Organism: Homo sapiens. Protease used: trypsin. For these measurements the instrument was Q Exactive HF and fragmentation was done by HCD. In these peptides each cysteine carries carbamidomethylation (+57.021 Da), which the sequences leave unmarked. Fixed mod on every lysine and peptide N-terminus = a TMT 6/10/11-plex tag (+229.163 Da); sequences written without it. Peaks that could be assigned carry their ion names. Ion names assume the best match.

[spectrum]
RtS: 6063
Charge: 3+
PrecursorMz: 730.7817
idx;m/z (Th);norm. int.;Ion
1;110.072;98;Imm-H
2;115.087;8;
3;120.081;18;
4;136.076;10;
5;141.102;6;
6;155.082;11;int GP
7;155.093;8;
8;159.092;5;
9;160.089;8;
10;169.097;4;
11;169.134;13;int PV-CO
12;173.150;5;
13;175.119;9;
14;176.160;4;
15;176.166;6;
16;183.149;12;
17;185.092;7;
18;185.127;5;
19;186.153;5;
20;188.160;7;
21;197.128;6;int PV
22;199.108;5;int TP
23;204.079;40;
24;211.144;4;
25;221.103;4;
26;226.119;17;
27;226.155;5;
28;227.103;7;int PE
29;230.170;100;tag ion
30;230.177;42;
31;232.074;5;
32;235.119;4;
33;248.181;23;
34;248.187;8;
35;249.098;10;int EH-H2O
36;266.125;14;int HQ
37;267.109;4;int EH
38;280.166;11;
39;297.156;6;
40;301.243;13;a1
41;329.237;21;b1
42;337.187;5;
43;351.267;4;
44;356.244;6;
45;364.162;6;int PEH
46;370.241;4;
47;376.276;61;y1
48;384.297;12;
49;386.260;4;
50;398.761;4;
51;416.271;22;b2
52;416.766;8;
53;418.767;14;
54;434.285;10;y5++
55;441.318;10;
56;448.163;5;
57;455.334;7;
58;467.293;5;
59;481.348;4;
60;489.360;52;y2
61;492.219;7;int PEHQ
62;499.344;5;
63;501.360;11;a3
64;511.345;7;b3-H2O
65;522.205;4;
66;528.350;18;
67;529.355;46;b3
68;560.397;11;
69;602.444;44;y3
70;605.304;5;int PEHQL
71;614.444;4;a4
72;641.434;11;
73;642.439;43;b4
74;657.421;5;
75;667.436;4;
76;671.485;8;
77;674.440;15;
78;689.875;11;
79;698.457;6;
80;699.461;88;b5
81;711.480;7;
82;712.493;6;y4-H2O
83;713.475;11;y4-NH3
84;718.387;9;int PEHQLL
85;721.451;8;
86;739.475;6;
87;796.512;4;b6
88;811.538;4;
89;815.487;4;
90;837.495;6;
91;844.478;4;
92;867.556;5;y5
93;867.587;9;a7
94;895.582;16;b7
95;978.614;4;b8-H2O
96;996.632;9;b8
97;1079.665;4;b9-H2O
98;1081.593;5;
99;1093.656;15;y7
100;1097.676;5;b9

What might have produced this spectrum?
  VSLLGPVTTPEHQLLK [99%]

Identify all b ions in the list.
b1, b2, b3, b4, b5, b6, b7, b8 and b9.

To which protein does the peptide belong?
Rac GTPase-activating protein 1 (RACGAP1, Q9H0H5), residues 572 to 587.

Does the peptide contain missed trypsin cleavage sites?
None present.